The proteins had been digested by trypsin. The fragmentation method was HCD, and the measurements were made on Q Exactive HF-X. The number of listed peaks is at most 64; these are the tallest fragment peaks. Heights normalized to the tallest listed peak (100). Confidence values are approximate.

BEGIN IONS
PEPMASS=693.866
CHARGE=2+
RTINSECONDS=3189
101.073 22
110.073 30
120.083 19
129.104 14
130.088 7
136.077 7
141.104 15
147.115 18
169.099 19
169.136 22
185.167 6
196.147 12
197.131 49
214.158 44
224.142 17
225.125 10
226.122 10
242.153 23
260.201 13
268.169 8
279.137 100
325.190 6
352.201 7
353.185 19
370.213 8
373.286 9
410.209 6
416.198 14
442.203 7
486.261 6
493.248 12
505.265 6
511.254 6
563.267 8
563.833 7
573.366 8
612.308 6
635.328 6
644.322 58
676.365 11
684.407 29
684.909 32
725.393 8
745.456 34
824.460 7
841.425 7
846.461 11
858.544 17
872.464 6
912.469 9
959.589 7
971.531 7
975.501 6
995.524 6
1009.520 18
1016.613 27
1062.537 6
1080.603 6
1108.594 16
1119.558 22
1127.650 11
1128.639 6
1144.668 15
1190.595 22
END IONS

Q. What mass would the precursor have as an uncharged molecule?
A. With 1.00728 as the proton mass, (m/z − 1.00728) × 2 = 1385.717 Da.

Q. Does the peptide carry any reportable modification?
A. No reportable modification.

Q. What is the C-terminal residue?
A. Tyrosine (Y)

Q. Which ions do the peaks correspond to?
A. y2 +PY = 279.137 | y3 +H = 416.198 | y4 +F = 563.267 | y7 +GLI = 846.461 | y8 +E = 975.501 | y9 +S = 1062.537 | y10 +G = 1119.558 | y11 +A = 1190.595 | b2 +VP = 197.131 | b3 +A = 268.169 | b4 +G = 325.190 | b9 = 824.460 | b10 +F = 971.531 | b11 +H = 1108.594 | y12-H2O++ = 635.328 | a2 = 169.136 | internal-PA-CO = 141.104 | internal-PA = 169.099 | internal-PAG = 226.122 | imm H = 110.073 | imm F = 120.083 | imm Y = 136.077

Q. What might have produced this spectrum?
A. VPAGSEGLIFHPY
Match probability: 0.99

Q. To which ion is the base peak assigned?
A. mz=279.137; ion=y2; description=the last 2 residues (PY), charge 1+